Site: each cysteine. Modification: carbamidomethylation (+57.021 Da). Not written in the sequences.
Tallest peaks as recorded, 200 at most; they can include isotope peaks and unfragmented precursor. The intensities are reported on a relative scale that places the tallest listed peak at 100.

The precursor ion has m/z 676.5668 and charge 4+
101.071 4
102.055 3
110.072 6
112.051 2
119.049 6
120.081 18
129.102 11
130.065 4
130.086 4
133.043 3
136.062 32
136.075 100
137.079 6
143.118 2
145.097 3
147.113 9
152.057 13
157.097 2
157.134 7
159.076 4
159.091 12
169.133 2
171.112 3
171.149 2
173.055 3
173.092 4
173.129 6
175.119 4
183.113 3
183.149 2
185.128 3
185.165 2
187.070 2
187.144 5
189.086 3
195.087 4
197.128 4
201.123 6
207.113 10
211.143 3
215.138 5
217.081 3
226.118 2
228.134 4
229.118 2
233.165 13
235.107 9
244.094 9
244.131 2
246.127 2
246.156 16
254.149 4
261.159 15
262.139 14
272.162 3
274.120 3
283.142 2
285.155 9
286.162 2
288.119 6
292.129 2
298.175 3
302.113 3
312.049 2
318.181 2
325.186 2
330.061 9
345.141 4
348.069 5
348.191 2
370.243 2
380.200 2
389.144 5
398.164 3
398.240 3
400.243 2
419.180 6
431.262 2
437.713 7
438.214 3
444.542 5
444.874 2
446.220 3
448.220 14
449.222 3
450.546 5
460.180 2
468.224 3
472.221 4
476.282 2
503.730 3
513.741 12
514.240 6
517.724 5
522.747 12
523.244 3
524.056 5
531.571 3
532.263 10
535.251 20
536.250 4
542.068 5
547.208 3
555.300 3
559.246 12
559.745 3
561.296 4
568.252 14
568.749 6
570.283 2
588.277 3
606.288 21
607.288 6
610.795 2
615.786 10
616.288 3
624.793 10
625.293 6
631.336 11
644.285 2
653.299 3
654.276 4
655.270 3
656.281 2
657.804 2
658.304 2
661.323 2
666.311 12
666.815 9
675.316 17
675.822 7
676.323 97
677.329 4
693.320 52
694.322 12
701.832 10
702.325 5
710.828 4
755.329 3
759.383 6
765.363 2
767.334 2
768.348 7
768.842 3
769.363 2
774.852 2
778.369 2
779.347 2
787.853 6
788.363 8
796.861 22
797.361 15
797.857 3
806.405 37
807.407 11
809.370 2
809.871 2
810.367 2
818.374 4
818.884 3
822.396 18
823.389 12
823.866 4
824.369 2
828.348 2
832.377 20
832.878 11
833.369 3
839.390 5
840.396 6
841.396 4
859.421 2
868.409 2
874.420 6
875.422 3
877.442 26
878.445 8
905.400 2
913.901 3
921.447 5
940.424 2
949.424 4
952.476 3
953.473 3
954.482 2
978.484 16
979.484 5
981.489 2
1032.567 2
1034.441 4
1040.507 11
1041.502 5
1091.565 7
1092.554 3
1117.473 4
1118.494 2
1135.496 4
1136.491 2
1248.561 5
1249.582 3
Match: GHSHIVQDCTLTADGAYALSASWDK
Assignment confidence: very high, 99%
Modified residues: only the fixed ones
Precursor mass error: -0.5 ppm
Explained intensity: 58%
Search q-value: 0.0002
From protein: Small ribosomal subunit protein RACK1 (ASC1, P38011)
Location: 63-87
Matched peaks: immonium Y (136.075), y6 (693.320), y7 (806.405), y8 (877.442), b15²⁺ (796.861), y5 (606.288), b16²⁺ (832.377), y4 (535.251), b15²⁺ iso1 (797.361), y3 (448.220), y2 (262.139), b10²⁺ (568.252), b12-H2O²⁺ (666.311), b10-H2O²⁺ (559.246), immonium W (159.091), y6 iso1 (694.322), y7 iso1 (807.407), y1-H2O (129.102), y9 (1040.507), b16²⁺ iso1 (832.878), b6 (631.336), b13-H2O²⁺ (701.832), b11-H2O²⁺ (615.786), b11²⁺ (624.793), AY-CO internal (207.113), b5 (532.263), QD internal (244.094), y1 (147.113), AY internal (235.107), b12-H2O²⁺ iso1 (666.815), y8 iso1 (878.445), b14²⁺ (768.348), b8²⁺ (437.713), AL-CO internal (157.134), b11²⁺ iso1 (625.293), TAD internal (288.119), b10²⁺ iso1 (568.749), LS internal (201.123), LS-CO internal (173.129), immonium Y iso1 (137.079), b8 (874.420), immonium H (110.072), b15-H2O²⁺ (787.853), b7 (759.383), y5 iso1 (607.288), b4 (419.180), SWD internal (389.144), b12³⁺ (450.546), y9 iso1 (1041.502), b9²⁺ (517.724), TL internal (215.138), b13-NH3²⁺ (702.325), TL-CO internal (187.144), TA internal (173.092), b18²⁺ (949.424), b10-H2O (1117.473), SA internal (159.076), b16-NH3²⁺ (823.866), y1-NH3 (130.086), y4 iso1 (536.250), b10 (1135.496), b2 (195.087), VQ internal (228.134), TADG internal (345.141), ALS-H2O internal (254.149), b13²⁺ (710.828), b9 (1034.441), TL-H2O internal (197.128), immonium Q (101.071), b11-H2O²⁺ iso1 (616.288), immonium C(cam) (133.043), b17²⁺ (913.901), b8 iso1 (875.422), TA-CO internal (145.097), y3 iso1 (449.222), AL internal (185.128), b15³⁺ (531.571), DG internal (173.055), b15²⁺ iso2 (797.857), LS-H2O internal (183.113), b10-H2O²⁺ iso1 (559.745), SW internal (274.120), WD internal (302.113), ALS internal (272.162), y5-H2O (588.277), b8²⁺ iso1 (438.214), b18-H2O²⁺ (940.424), AD internal (187.070), b16-NH3²⁺ iso1 (824.369), GAY internal (292.129), b10 iso1 (1136.491), b7²⁺ (380.200), YAL internal (348.191), b17-NH3²⁺ (905.400), ASWD internal (460.180), y8-H2O (859.421), y2-H2O (244.131)

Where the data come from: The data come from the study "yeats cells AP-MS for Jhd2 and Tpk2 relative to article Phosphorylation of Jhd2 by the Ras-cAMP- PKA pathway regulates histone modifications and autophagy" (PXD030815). Sample from Saccharomyces cerevisiae. The sample: material: affinity-purified protein complexes from cell lysate; medium: YPD rich medium; time: grown to OD600 1.0; extract: anti-FLAG or IgG bead affinity purification, on-bead trypsin digest. Enzyme used for proteolysis: trypsin. Acquired on Q Exactive HF with HCD.